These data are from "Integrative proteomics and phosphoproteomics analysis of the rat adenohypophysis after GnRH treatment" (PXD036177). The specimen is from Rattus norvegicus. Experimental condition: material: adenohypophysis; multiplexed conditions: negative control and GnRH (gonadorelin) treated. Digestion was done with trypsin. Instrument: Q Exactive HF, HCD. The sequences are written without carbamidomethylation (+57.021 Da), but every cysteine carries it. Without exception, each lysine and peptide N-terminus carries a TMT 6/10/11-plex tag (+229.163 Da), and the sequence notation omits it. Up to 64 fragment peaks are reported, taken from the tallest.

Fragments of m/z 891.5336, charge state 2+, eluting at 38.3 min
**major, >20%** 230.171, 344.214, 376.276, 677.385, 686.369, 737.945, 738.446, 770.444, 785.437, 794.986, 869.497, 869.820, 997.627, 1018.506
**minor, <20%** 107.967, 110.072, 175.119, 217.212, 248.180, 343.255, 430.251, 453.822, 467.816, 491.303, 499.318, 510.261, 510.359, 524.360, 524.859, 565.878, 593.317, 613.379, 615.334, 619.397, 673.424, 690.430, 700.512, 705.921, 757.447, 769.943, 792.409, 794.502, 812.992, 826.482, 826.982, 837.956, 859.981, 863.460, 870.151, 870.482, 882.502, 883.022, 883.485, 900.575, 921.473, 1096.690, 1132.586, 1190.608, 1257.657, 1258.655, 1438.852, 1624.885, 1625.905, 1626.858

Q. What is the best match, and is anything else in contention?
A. NPSSAVPPLAGSVK (very strong, 99%)

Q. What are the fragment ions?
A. {"cleaved tag": 230.171, "b1": 344.214, "y1": 376.276, "y8 2+": 499.318, "b4": 615.334, "y4": 619.397, "b5": 686.369, "y5": 690.430, "a6": 757.447, "b6": 785.437, "precursor-NH3 2+": 883.022, "y7": 900.575, "y8": 997.627, "y9": 1096.690, "y13": 1438.852}